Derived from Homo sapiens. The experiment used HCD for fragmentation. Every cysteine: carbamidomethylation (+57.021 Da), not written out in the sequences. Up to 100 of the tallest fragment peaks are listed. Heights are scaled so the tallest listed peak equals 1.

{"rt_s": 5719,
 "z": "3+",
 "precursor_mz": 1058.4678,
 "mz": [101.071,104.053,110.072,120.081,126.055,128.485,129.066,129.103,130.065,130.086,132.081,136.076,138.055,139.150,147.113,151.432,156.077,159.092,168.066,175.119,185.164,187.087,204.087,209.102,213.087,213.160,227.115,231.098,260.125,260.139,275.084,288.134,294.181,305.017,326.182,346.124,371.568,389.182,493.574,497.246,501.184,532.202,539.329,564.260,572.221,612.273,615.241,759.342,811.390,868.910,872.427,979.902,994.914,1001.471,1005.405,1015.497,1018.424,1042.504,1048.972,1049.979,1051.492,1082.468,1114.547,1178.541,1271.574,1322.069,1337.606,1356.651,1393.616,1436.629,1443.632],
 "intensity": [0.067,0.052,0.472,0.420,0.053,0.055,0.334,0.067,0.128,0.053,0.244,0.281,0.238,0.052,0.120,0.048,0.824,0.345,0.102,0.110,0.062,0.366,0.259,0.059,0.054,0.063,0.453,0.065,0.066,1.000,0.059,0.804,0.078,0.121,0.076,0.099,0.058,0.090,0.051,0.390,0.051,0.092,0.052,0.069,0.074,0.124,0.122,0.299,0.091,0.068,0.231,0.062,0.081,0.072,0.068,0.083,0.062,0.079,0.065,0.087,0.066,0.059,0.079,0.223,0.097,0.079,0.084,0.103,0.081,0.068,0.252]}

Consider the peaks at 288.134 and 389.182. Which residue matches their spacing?
Measured gap 101.048 versus residue mass 101.048: a match to threonine (T).

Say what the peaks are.
101.071 = immonium Q, 104.053 = immonium M, 110.072 = immonium H, 120.081 = immonium F, 156.077 = y(1), 159.092 = immonium W, 209.102 = y(2)-H2O, 213.087 = int. TE-H2O, 227.115 = y(2), 231.098 = int. TE, 260.139 = a(2), 288.134 = b(2), 326.182 = y(3), 346.124 = int. TED, 389.182 = b(3), 497.246 = y(5), 532.202 = int. WTED, 612.273 = y(6), 615.241 = b(5)-H2O, 759.342 = y(7), 811.390 = y(14)^2, 872.427 = y(8), 1001.471 = y(9), 1114.547 = y(10), 1356.651 = y(12), 1443.632 = y(24)^2

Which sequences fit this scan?
TWTEDWCNTLMNHQNQLEIFDGNVAH
Confidence: very high, 99%
Alternatives: none

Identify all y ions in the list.
y1, y2, y3, y5, y6, y7, y8, y9, y10, y12, y14 and y24.

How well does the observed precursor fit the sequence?
The calculated m/z comes out at 1058.4662, for an error of +1.5 ppm.

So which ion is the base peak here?
m/z: 260.139 | Ion: a(2) | Description: the first 2 residues (TW), charge 1+, minus CO